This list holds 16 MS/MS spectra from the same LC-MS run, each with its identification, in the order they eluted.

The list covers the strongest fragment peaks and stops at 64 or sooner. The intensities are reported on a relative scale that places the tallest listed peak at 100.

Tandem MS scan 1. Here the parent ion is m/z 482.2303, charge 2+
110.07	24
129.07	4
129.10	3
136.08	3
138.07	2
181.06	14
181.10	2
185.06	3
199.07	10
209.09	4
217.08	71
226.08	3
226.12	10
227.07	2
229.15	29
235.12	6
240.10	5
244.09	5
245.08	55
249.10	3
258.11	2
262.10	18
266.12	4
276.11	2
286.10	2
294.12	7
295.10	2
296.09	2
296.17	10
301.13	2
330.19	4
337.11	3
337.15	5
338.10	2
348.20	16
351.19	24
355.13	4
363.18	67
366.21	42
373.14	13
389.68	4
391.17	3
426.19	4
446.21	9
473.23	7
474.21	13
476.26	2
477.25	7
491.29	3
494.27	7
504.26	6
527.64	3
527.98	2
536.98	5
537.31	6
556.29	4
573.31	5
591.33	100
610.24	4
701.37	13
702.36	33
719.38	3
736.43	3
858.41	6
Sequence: DEQPQHPL
Assignment confidence: almost certain, 99%
Alternatives: -
Peak labels: {"110.07": "imm. H", "217.08": "a2", "226.12": "internal-QP", "227.07": "b2-18", "229.15": "y2", "235.12": "internal-HP", "240.10": "internal-EQ-18", "245.08": "b2", "258.11": "internal-EQ", "266.12": "internal-QH", "296.17": "y5^2", "348.20": "y3-18", "355.13": "b3-18", "363.18": "internal-PQH", "366.21": "y3", "373.14": "b3", "473.23": "precursor-18^2", "476.26": "y4-18", "477.25": "y4-17", "494.27": "y4", "591.33": "y5", "702.36": "y6-17", "719.38": "y6"}

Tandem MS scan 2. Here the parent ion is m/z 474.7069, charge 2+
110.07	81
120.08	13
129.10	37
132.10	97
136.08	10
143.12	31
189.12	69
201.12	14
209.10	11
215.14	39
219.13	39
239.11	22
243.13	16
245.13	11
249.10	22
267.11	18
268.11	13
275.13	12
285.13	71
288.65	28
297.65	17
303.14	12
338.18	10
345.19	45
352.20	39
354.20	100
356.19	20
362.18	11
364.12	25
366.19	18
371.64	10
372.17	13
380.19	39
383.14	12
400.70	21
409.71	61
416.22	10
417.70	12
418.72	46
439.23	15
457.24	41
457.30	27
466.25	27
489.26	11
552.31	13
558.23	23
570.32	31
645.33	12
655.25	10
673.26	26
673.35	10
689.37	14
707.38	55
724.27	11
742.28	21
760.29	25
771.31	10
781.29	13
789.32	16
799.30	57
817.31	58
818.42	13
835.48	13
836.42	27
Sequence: FHSGEDSGL
Assignment confidence: almost certain, 99%
Alternatives: -
Peak labels: {"110.07": "imm. H", "120.08": "imm. F", "132.10": "y1", "189.12": "y2", "285.13": "b2", "371.64": "b7-18^2", "372.17": "b3", "558.23": "b5", "655.25": "b6-18", "673.26": "b6", "742.28": "b7-18", "760.29": "b7", "789.32": "a8", "799.30": "b8-18", "817.31": "b8"}
Probable co-eluting peptide: IEHITHSL, 2+, precursor 475.26. Ions: y2 219.13, b2 243.13, y3 356.19, b3 380.19, y4 457.24, y5 570.32, y6 707.38, b7 818.42, y7 836.42

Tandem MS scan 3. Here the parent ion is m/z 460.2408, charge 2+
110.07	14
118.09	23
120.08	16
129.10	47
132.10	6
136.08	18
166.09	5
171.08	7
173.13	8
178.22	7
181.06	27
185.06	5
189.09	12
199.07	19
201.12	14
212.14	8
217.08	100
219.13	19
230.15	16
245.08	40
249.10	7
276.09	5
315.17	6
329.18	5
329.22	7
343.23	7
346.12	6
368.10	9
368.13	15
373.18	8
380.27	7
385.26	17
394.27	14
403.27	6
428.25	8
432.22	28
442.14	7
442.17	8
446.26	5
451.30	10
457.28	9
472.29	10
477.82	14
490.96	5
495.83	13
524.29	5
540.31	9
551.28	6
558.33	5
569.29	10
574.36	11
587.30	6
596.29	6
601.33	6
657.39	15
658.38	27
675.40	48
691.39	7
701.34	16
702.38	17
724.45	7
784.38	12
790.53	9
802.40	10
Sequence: DETKLNTV
Assignment confidence: almost certain, 99%
Alternatives: -
Peak labels: {"118.09": "y1", "201.12": "y2-18", "212.14": "internal-TK-18", "217.08": "a2", "219.13": "y2", "230.15": "internal-TK", "245.08": "b2", "315.17": "y3-18", "329.18": "internal-LNT", "343.23": "internal-TKL", "346.12": "b3", "428.25": "y4-18", "446.26": "y4", "457.28": "internal-TKLN", "569.29": "b5-18", "574.36": "y5", "587.30": "b5", "657.39": "y6-18", "658.38": "y6-17", "675.40": "y6", "701.34": "b6", "784.38": "b7-18", "802.40": "b7"}

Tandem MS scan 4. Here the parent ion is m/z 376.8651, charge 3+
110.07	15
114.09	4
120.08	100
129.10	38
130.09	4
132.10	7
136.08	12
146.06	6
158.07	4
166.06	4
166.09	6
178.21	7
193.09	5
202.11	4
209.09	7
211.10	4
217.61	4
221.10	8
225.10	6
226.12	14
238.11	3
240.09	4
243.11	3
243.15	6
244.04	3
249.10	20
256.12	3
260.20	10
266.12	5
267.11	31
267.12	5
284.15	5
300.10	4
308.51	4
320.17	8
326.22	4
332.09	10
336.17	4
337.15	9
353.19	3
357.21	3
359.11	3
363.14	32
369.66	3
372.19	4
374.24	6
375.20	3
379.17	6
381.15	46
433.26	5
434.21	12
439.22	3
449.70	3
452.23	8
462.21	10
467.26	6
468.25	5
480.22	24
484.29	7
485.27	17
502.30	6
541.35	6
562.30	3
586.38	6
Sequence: EHNVFQNKI
Assignment confidence: almost certain, 99%
Alternatives: -
Peak labels: {"110.07": "imm. H", "114.09": "y1-18", "120.08": "imm. F", "132.10": "y1", "243.11": "internal-QN", "243.15": "internal-NK", "249.10": "b2-18", "260.20": "y2", "267.11": "b2", "357.21": "y3-17", "363.14": "b3-18", "369.66": "b6-17^2", "374.24": "y3", "375.20": "internal-VFQ", "381.15": "b3", "452.23": "a4", "462.21": "b4-18", "480.22": "b4", "484.29": "y4-18", "485.27": "y4-17", "502.30": "y4"}

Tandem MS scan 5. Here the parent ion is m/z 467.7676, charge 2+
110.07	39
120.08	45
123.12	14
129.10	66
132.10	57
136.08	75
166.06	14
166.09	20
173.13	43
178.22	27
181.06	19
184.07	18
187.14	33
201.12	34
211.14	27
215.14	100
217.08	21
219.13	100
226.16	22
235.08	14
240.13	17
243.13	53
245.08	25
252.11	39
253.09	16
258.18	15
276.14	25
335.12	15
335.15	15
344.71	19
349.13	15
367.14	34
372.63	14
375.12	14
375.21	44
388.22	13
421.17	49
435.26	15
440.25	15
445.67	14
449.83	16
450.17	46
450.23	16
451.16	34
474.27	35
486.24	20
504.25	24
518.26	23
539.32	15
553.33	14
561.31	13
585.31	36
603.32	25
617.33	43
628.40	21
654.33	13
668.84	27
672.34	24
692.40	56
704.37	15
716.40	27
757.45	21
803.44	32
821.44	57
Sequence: IEM[Oxidation]KVVSL
Assignment confidence: almost certain, 99%
Alternatives: -
Peak labels: {"132.10": "y1", "201.12": "y2-18", "215.14": "a2", "219.13": "y2", "243.13": "b2", "375.21": "internal-M[Oxidation]KV", "474.27": "internal-M[Oxidation]KVV", "504.25": "internal-EM[Oxidation]KV", "518.26": "b4", "553.33": "b5-64", "617.33": "b5", "628.40": "y6-64", "692.40": "y6", "716.40": "b6", "757.45": "y7-64", "803.44": "b7", "821.44": "y7"}

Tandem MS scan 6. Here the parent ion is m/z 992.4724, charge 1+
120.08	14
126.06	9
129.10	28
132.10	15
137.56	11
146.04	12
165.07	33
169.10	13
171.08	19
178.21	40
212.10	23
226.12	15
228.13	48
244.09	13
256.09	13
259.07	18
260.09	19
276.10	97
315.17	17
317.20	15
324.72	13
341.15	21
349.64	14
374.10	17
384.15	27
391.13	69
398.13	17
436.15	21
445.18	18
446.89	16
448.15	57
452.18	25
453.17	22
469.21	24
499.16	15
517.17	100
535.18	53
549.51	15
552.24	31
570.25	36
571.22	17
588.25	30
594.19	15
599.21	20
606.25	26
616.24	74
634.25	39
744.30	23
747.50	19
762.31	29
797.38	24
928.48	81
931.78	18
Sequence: M[Oxidation]QDGSVQVI
Assignment confidence: almost certain, 99%
Alternatives: -
Peak labels: {"132.10": "y1", "212.10": "b2-64", "260.09": "internal-DGS", "276.10": "b2", "315.17": "internal-SVQ", "384.15": "b4-64", "391.13": "b3", "448.15": "b4", "517.17": "b5-18", "535.18": "b5", "570.25": "b6-64", "606.25": "a6", "616.24": "b6-18", "634.25": "b6", "744.30": "b7-18", "762.31": "b7", "797.38": "b8-64", "928.48": "precursor-64"}

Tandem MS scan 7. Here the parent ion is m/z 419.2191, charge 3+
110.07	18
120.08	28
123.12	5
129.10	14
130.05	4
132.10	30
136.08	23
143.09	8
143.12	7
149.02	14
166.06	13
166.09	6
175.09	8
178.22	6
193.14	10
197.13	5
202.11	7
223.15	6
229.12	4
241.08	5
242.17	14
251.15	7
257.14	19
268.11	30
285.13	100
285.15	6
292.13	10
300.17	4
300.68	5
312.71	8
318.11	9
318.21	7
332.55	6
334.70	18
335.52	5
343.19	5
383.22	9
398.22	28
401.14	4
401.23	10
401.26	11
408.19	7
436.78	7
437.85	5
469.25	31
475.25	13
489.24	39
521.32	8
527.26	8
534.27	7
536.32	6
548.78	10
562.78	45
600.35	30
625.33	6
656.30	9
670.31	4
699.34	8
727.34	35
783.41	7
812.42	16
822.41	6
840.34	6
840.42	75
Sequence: FHIEEPRTGGL
Assignment confidence: almost certain, 99%
Alternatives: -
Peak labels: {"110.07": "imm. H", "120.08": "imm. F", "132.10": "y1", "223.15": "internal-HI-28", "251.15": "internal-HI", "257.14": "a2", "285.13": "b2", "300.68": "y6^2", "398.22": "b3", "469.25": "internal-PRTGG", "527.26": "b4", "534.27": "b9^2", "562.78": "b10^2", "600.35": "y6", "656.30": "b5", "840.42": "y8-18"}

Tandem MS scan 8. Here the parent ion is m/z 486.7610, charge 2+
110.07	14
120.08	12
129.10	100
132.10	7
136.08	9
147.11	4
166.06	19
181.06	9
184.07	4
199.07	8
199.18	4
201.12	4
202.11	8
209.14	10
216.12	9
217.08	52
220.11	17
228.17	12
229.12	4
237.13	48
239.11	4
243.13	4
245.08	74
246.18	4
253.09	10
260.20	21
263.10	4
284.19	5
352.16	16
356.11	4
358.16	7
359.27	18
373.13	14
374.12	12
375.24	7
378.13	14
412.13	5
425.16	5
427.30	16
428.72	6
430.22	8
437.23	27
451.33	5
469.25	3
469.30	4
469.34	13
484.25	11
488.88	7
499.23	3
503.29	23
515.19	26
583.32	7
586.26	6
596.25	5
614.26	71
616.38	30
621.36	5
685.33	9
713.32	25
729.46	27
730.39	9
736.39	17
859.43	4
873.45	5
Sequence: VHDFDVKI
Assignment confidence: almost certain, 99%
Alternatives: -
Peak labels: {"110.07": "imm. H", "120.08": "imm. F", "132.10": "y1", "209.14": "a2", "237.13": "b2", "260.20": "y2", "352.16": "b3", "359.27": "y3", "378.13": "internal-DFD", "428.72": "y7-17^2", "437.23": "y7^2", "499.23": "b4", "515.19": "internal-HDFD", "586.26": "a5", "596.25": "b5-18", "614.26": "b5", "621.36": "y5", "685.33": "a6", "713.32": "b6", "736.39": "y6", "873.45": "y7"}

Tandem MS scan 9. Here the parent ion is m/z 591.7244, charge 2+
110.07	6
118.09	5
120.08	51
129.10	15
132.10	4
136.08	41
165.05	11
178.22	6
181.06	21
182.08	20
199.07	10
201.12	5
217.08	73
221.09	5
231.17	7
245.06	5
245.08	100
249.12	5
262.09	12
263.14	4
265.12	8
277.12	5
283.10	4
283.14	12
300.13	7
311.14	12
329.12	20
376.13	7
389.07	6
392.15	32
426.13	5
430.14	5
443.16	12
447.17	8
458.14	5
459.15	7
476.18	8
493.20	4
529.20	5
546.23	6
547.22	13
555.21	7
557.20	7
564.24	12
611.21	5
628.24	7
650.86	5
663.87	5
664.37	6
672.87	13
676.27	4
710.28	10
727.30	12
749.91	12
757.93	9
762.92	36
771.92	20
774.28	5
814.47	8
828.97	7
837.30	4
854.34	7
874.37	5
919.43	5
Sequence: DEFYANNM[Oxidation]Y
Assignment confidence: almost certain, 99%
Alternatives: -
Peak labels: {"120.08": "imm. F", "136.08": "imm. Y", "182.08": "y1", "217.08": "a2", "245.08": "b2", "249.12": "internal-EF-28", "262.09": "internal-NM[Oxidation]", "265.12": "y2-64", "277.12": "internal-EF", "283.14": "internal-FY-28", "300.13": "internal-ANN", "311.14": "internal-FY", "329.12": "y2", "376.13": "internal-NNM[Oxidation]", "392.15": "b3", "426.13": "y3-17", "443.16": "y3", "447.17": "internal-ANNM[Oxidation]", "493.20": "y4-64", "555.21": "b4", "557.20": "y4", "564.24": "y5-64", "611.21": "y5-17", "628.24": "y5", "727.30": "y6-64", "774.28": "y6-17", "837.30": "b7-17", "854.34": "b7", "874.37": "y7-64"}

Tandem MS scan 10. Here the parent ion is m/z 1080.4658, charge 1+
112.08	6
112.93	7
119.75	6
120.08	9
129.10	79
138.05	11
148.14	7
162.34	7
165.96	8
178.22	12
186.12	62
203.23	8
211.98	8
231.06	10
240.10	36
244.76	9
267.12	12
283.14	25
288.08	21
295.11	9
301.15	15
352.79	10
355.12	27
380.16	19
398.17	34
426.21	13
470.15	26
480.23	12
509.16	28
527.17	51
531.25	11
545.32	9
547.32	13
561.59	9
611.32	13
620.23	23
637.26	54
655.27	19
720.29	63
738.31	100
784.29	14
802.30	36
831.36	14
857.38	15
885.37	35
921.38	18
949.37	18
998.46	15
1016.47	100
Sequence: [Gln->pyro-Glu]-QQDDGKM[Oxidation]FI
Assignment confidence: almost certain, 99%
Alternatives: -
Peak labels: {"120.08": "imm. F", "240.10": "b2", "288.08": "internal-DDG", "301.15": "internal-DGK", "355.12": "b3", "426.21": "y3", "470.15": "b4", "480.23": "internal-GKM[Oxidation]F", "509.16": "b5-18", "527.17": "b5", "547.32": "y5-64", "611.32": "y5", "637.26": "b6-18", "655.27": "b6", "738.31": "b7-64", "784.29": "b7-18", "802.30": "b7", "885.37": "b8-64", "921.38": "a8", "949.37": "b8", "1016.47": "precursor-64"}

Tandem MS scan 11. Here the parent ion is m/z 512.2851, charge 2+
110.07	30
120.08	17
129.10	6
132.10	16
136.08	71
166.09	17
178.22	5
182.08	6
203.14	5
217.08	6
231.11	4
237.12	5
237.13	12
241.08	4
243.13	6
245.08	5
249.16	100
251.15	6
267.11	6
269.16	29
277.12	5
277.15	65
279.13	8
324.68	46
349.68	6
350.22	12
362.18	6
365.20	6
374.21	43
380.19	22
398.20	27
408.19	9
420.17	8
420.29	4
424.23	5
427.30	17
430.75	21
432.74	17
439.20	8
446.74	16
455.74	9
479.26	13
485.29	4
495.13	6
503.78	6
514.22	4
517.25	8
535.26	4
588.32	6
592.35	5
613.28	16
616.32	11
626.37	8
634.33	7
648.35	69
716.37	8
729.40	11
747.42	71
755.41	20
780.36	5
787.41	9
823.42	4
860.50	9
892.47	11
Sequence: YLVHIEHL
Assignment confidence: almost certain, 98%
Alternatives: -
Peak labels: {"110.07": "imm. H", "132.10": "y1", "136.08": "imm. Y", "237.13": "internal-VH", "243.13": "internal-IE", "249.16": "a2", "251.15": "y2-18", "267.11": "internal-EH", "269.16": "y2", "277.15": "b2", "324.68": "y5^2", "350.22": "internal-LVH", "365.20": "y6-18^2", "374.21": "y6^2", "380.19": "y3-18", "398.20": "y3", "430.75": "y7^2", "446.74": "b7^2", "479.26": "internal-VHIE", "503.78": "precursor-17^2", "517.25": "internal-HIEH", "626.37": "b5", "648.35": "y5", "729.40": "y6-18", "747.42": "y6", "755.41": "b6", "860.50": "y7", "892.47": "b7"}

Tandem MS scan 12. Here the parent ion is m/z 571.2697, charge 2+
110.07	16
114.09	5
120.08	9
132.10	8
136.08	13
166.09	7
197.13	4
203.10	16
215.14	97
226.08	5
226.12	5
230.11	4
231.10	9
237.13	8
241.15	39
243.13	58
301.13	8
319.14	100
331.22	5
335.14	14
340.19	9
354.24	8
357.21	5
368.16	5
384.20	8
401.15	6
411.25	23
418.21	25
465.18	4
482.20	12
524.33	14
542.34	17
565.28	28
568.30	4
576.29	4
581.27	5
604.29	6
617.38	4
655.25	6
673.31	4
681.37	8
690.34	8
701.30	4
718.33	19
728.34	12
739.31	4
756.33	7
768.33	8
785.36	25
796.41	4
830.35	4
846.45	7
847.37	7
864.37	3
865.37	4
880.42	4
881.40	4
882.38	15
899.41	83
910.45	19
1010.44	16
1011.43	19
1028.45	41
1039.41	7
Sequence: IENGYFVHY
Assignment confidence: almost certain, 99%
Alternatives: -
Peak labels: {"110.07": "imm. H", "120.08": "imm. F", "136.08": "imm. Y", "215.14": "a2", "237.13": "internal-VH", "243.13": "b2", "301.13": "y2-18", "319.14": "y2", "335.14": "internal-NGY", "368.16": "internal-GYF", "384.20": "internal-FVH", "418.21": "y3", "482.20": "internal-NGYF", "565.28": "y4", "728.34": "y5", "785.36": "y6", "882.38": "y7-17", "899.41": "y7", "1010.44": "y8-18", "1011.43": "y8-17", "1028.45": "y8"}

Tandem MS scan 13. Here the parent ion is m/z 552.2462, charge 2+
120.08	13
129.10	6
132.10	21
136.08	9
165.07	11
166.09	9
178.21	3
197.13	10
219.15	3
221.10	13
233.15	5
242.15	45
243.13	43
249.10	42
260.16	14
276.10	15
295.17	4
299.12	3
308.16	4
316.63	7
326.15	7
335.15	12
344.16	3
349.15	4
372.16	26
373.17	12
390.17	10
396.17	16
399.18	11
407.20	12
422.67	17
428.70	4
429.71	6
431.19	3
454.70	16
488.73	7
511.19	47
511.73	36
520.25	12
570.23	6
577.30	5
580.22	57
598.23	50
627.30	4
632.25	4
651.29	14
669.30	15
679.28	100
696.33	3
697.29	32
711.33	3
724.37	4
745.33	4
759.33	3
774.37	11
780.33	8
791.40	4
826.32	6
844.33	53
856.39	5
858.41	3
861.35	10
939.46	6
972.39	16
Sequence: [Gln->pyro-Glu]-QHFDSVM[Oxidation]QL
Assignment confidence: almost certain, 99%
Alternatives: -
Peak labels: {"120.08": "imm. F", "132.10": "y1", "221.10": "a2", "242.15": "y2-18", "243.13": "y2-17", "249.10": "b2", "260.16": "y2", "276.10": "internal-M[Oxidation]Q", "349.15": "b6^2", "390.17": "y3-17", "396.17": "b3", "407.20": "y3", "422.67": "b7^2", "511.19": "b4", "520.25": "precursor-64^2", "570.23": "a5", "580.22": "b5-18", "598.23": "b5", "669.30": "a6", "679.28": "b6-18", "697.29": "b6", "780.33": "b7-64", "791.40": "y7-64", "826.32": "b7-18", "844.33": "b7", "972.39": "b8"}

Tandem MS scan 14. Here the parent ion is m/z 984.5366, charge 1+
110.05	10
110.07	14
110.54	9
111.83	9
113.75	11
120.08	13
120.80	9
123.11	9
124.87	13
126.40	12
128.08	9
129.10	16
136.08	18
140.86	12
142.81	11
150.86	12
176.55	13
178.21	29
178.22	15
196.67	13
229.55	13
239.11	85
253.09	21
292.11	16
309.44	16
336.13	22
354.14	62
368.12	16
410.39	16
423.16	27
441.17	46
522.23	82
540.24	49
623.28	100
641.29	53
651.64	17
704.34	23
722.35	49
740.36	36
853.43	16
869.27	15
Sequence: THDSVTVLL
Assignment confidence: almost certain, 99%
Alternatives: -
Peak labels: {"110.07": "imm. H", "239.11": "b2", "253.09": "internal-HD", "354.14": "b3", "423.16": "b4-18", "441.17": "b4", "522.23": "b5-18", "540.24": "b5", "623.28": "b6-18", "641.29": "b6", "722.35": "b7-18", "740.36": "b7", "853.43": "b8"}

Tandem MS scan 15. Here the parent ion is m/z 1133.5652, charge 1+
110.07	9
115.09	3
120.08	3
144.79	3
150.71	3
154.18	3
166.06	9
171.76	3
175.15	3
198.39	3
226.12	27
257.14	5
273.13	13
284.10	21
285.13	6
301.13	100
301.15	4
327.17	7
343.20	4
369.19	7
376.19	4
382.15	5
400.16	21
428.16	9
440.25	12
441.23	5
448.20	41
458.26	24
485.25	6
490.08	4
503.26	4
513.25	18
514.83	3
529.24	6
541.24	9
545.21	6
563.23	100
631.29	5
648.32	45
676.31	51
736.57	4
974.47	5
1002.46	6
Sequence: YHFDLPQTL
Assignment confidence: almost certain, 99%
Alternatives: -
Peak labels: {"110.07": "imm. H", "120.08": "imm. F", "226.12": "internal-PQ", "257.14": "internal-HF-28", "273.13": "a2", "285.13": "internal-HF", "301.13": "b2", "327.17": "internal-PQT", "343.20": "y3-18", "376.19": "internal-FDL", "400.16": "internal-HFD", "440.25": "y4-18", "441.23": "y4-17", "448.20": "b3", "458.26": "y4", "513.25": "internal-HFDL", "545.21": "b4-18", "563.23": "b4", "648.32": "a5", "676.31": "b5", "974.47": "a8", "1002.46": "b8"}

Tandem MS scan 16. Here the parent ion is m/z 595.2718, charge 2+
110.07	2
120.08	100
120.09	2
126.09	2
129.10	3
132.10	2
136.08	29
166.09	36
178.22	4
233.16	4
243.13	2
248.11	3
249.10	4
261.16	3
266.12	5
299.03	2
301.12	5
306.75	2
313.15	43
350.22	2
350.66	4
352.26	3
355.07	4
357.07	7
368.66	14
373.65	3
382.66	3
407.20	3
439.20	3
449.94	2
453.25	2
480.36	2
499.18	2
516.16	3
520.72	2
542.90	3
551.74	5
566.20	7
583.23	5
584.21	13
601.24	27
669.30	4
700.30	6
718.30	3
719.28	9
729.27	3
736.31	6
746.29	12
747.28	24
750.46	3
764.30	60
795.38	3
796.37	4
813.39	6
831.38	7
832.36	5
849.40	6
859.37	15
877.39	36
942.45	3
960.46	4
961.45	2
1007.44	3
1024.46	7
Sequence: QHSTM[Oxidation]YLFF
Assignment confidence: almost certain, 99%
Alternatives: -
Peak labels: {"110.07": "imm. H", "120.08": "imm. F", "136.08": "imm. Y", "166.09": "y1", "233.16": "internal-LF-28", "248.11": "b2-18", "249.10": "b2-17", "261.16": "internal-LF", "266.12": "b2", "301.12": "b5^2", "313.15": "y2", "373.65": "b6-18^2", "382.66": "b6^2", "439.20": "b7^2", "499.18": "internal-STM[Oxidation]Y", "583.23": "b5-18", "584.21": "b5-17", "601.24": "b5", "700.30": "b6-64", "736.31": "a6", "746.29": "b6-18", "747.28": "b6-17", "764.30": "b6", "813.39": "b7-64", "849.40": "a7", "859.37": "b7-18", "877.39": "b7", "960.46": "b8-64", "1024.46": "b8"}

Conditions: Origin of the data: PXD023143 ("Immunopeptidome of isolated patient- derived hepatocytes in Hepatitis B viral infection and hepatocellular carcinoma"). The biological material was derived from Homo sapiens. The peptides under study were measured in the absence of a protease digestion step. MS/MS on Orbitrap Fusion Lumos, fragmentation by HCD.